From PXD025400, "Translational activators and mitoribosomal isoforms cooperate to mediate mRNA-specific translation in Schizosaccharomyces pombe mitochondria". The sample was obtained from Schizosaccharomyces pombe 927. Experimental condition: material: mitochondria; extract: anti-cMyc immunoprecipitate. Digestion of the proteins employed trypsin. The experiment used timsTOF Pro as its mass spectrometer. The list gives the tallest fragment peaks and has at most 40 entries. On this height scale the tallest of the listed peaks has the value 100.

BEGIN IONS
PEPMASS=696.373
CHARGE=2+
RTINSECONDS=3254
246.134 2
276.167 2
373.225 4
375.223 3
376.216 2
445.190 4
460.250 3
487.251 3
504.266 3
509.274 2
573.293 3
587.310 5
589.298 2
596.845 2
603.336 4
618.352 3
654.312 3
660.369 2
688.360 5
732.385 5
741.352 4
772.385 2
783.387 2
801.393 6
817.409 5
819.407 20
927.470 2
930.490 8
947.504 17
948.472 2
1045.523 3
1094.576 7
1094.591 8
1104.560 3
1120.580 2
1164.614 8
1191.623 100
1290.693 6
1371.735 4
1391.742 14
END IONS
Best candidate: TVPFKSEVELDK - 99%
Modifications: none
Molecular formula: C63H102N14O21
Share of listed intensity explained: 76%
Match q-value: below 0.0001
Organism: Schizosaccharomyces pombe
Residues the ladder does not order: L10-K12
Peaks accounted for: 375.223 y3, 504.266 y4, 603.336 y5, 732.385 y6, 819.407 y7, 947.504 y8, 1094.576 y9, 1191.623 y10, 1290.693 y11, 660.369 b6, 509.274 b9^2, 801.393 y7-H2O, 930.490 y8-NH3, 587.310 y10-H2O^2, 772.385 b7-NH3, 1391.742 prec, 373.225 int(PFK), 445.190 int(SEVE), 589.298 int(PFKSE)